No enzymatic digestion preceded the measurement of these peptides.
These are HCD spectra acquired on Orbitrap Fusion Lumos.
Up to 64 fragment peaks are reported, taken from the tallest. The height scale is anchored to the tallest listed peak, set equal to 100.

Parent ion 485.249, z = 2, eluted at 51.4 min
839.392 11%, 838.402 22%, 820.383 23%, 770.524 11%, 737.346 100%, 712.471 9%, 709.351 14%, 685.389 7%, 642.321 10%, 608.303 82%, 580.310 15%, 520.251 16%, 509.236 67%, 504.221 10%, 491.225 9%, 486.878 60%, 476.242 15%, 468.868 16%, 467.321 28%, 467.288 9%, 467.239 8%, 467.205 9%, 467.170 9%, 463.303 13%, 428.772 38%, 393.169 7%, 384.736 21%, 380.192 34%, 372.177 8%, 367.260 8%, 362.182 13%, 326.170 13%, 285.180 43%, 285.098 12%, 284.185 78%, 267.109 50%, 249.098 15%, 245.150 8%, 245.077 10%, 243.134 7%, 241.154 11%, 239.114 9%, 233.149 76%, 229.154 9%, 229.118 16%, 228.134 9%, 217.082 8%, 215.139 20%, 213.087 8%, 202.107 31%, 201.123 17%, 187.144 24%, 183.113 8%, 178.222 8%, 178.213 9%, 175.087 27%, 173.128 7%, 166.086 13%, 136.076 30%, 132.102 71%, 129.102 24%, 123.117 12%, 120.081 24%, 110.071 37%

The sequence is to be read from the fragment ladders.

Precursor m/z = 485.249, charge = 2+, neutral mass = 968.483 Da.

Start at 1.007 (a proton) and follow the b series from the N-terminus:
b2 267.109: +266.102 = a gap, perhaps E + H
b3 380.192: +113.083 = L/I
b4 509.236: +129.044 = E
b5 608.303: +99.067 = V
b6 737.346: +129.043 = E
b7 838.402: +101.056 = T
Remainder from the last b ion to MH+ minus water: 113.08 = L/I

Partial sequence: [266.102]LEVETL. Read L as L or I.

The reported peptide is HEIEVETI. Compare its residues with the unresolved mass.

266.102 = HE (calculated 266.102)
The whole peptide comes to 968.481 Da, against 968.483 measured.

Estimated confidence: high
Peak labels: y1 (132.10), y2 (233.15), b2 (267.11), b3 (380.19), b4 (509.24), b5 (608.30), b6 (737.35), b7 (838.40), y2-18 (215.14), b2-18 (249.10), b3-18 (362.18), b4-18 (491.23), b7-18 (820.38), a2 (239.11), a5 (580.31), a6 (709.35), p-18^2+ (476.24), internal EV-28 (201.12), internal EV (229.12), internal EI (243.13), internal EIE (372.18), imm(H) (110.07)